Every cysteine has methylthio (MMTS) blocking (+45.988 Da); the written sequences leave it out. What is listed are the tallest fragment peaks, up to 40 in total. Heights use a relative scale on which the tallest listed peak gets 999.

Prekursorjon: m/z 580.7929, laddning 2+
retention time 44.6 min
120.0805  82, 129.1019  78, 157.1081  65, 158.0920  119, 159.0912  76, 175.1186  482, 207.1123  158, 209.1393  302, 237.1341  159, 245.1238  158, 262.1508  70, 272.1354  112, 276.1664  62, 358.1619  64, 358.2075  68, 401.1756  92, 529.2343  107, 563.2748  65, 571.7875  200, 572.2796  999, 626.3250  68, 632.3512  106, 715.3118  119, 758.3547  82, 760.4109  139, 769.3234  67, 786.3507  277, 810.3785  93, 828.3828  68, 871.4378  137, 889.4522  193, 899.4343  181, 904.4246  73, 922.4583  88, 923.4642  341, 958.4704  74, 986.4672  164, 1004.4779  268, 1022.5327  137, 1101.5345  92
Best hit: RDEQWALSR
How sure: 0.99
Molecular formula: C49H77N17O16; Calculated mass: 1159.5734 Da; Mass error: -1.9 ppm; Intensity explained: 70%; Cleavages seen: 8 of 8; Protein: Ribosomal protein L30 ferredoxin-like fold domain-containing protein (AXG93_4492s1460, A0A176W789); Location: 21-29; Protein's organism: Marchantia polymorpha
Explained peaks: y1 (175.1186) | y2 (262.1508) | y5 (632.3512) | y6 (760.4109) | y7 (889.4522) | y8 (1004.4779) | b2 (272.1354) | b3 (401.1756) | b4 (529.2343) | b5 (715.3118) | b5²⁺ (358.1619) | b6 (786.3507) | b7 (899.4343) | b8 (986.4672) | y1-H2O (157.1081) | y1-NH3 (158.0920) | y2-NH3 (245.1238) | y3-NH3 (358.2075) | y7-H2O (871.4378) | b6-NH3 (769.3234) | a6 (758.3547) | a8 (958.4704) | precursor-H2O²⁺ (571.7875) | precursor-NH3²⁺ (572.2796) | immonium W (159.0912)

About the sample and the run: Sample species: Marchantia polymorpha. Proteins were subjected to digestion with trypsin. Tandem mass spectra were obtained on Orbitrap Exploris 480 by means of HCD fragmentation.